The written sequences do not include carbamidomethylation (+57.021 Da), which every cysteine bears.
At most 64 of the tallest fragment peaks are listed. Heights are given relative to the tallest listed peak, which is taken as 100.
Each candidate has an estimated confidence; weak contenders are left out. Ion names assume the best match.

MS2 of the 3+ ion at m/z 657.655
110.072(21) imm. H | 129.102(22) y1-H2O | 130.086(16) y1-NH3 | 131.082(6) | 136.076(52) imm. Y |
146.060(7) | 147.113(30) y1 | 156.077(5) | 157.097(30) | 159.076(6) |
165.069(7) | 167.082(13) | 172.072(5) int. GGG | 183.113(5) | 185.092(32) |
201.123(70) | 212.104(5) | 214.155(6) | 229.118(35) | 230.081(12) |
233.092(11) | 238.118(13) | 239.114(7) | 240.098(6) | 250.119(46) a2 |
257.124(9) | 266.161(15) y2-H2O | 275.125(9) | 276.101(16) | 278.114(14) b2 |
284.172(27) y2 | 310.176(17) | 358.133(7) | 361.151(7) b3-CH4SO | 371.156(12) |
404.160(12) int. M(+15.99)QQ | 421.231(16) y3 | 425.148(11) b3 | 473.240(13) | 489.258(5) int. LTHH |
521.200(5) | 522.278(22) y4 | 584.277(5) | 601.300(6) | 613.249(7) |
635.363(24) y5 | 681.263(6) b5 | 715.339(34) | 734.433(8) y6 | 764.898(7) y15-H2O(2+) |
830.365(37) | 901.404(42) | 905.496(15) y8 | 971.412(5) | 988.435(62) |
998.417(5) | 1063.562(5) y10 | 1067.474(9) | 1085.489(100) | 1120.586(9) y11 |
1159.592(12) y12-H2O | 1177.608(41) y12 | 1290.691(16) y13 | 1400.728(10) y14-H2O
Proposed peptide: NYM(+15.99)QQIGGGTGNVLTHHK
Certainty: confident, 99%
Calculated monoisotopic mass: 1969.9428 Da
Intensity explained: 41%
Bonds covered: 13 of 17

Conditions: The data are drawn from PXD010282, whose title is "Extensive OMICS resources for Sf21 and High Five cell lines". Species in the dataset: Spodoptera frugiperda and Trichoplusia ni. The digesting enzyme was trypsin. Fragment peaks have been charge-reduced to 1+ wherever their charge could be determined.